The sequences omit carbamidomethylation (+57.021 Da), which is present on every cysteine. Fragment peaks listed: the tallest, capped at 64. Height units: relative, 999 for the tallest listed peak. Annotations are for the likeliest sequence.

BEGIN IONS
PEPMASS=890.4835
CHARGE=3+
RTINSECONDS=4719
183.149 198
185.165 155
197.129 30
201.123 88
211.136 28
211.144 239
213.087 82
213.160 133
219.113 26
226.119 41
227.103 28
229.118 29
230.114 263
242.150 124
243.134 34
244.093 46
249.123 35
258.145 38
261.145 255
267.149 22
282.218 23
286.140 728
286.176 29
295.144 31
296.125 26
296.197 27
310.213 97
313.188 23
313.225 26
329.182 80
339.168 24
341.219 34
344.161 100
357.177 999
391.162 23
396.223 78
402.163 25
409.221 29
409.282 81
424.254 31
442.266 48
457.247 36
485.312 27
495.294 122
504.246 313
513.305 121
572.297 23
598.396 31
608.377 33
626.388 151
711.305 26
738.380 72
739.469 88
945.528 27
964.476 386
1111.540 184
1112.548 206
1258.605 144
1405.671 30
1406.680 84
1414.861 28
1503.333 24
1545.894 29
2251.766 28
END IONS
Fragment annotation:
- b3, 242.150
- y2-18, 243.134
- y2, 261.145
- a4, 313.225
- b4, 341.219
- b5-18, 424.254
- b5, 442.266
- a6, 485.312
- b6-18, 495.294
- b6, 513.305
- a7, 598.396
- b7-18, 608.377
- b7, 626.388
- b8, 739.469
Peptide candidates:
1) AGIVTAILLEDGQTVEFDQPLVVIE	90%
PTMs: none | Intensity explained: 17% | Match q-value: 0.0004 | Protein match: Biotin carboxyl carrier protein of acetyl-CoA carboxylase (DYL72_06290, A0A1Q1HF11) | Position in protein: 127-151 | Protein's organism: Vibrio anguillarum | Observed mass: 2668.429 Da

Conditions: The biological material was derived from Vibrio anguillarum. Proteins were digested with trypsin. Peptides were fragmented with HCD and the spectra were recorded on Q Exactive.